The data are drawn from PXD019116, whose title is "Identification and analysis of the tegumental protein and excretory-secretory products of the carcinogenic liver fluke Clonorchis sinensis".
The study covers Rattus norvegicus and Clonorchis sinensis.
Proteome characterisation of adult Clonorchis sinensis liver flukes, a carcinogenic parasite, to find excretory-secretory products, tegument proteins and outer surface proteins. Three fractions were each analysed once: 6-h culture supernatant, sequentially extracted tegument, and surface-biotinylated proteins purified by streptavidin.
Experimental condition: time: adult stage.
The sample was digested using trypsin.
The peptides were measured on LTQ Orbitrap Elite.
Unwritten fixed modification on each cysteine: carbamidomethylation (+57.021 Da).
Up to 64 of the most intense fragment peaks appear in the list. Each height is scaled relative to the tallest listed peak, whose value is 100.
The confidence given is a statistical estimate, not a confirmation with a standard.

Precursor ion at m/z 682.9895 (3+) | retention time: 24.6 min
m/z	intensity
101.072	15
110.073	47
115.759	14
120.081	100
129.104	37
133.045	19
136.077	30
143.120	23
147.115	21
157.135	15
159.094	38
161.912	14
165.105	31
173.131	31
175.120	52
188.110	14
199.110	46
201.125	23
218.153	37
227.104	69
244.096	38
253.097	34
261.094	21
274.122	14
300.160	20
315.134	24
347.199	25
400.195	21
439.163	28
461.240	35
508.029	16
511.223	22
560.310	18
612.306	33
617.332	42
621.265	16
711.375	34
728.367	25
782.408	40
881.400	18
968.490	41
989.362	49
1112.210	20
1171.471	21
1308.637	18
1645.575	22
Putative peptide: FCGWHDADLSLQGVNEAK
Estimated probability: 0.90
Formula: C89H131N25O29S | Precursor mass error: +9.8 ppm | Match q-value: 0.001 | Neutral mass: 2045.947 Da
Labelled peaks:
* 101.072 = imm. Q
* 110.073 = imm. H
* 120.081 = imm. F
* 129.104 = y1-H2O+
* 133.045 = imm. C(cam)
* 147.115 = y1+
* 159.094 = imm. W
* 201.125 = y2-NH3+
* 218.153 = y2+
* 300.160 = y6-H2O++
* 315.134 = NEA internal
* 347.199 = y3+
* 439.163 = HDAD internal
* 461.240 = y4+
* 560.310 = y5+
* 617.332 = y6+
* 728.367 = y7-NH3+
* 989.362 = b8+
* 1171.471 = b10-H2O+